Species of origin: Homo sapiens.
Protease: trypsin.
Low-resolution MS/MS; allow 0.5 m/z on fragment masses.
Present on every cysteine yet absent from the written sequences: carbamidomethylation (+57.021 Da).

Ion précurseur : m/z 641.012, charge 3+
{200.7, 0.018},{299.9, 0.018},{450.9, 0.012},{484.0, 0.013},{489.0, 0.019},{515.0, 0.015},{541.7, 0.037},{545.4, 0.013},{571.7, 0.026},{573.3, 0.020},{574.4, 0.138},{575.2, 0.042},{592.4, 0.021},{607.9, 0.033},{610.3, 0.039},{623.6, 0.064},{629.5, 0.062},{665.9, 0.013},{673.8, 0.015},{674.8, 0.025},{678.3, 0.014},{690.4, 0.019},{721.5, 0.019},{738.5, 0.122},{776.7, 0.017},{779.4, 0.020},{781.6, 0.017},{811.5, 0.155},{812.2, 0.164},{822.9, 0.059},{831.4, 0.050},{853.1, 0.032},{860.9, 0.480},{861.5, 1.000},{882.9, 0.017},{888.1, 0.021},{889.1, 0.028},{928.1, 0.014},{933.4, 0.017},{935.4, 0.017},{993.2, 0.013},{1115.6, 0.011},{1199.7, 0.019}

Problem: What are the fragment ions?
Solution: 610.3 [y_10++]; 811.5 [y_13++]; 541.7 [y_13+++]; 860.9 [y_14++]; 831.4 [b_14++]; 888.1 [b_15++]; 573.3 [y_5-H2O]; 574.4 [y_5-NH3 or y_14+++]

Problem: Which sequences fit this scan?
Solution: {"TVVFQQERDQVM[+15.9949]LALK": "very high, 99%"}

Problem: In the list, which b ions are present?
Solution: b14 and b15.

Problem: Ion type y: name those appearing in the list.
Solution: y10, y13 and y14.

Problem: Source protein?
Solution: Thyroid receptor-interacting protein 11 (TRIP11, Q15643), residues 1539 to 1554.

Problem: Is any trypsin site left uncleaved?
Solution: The missed-cleavage count is 1, with no cut after R8.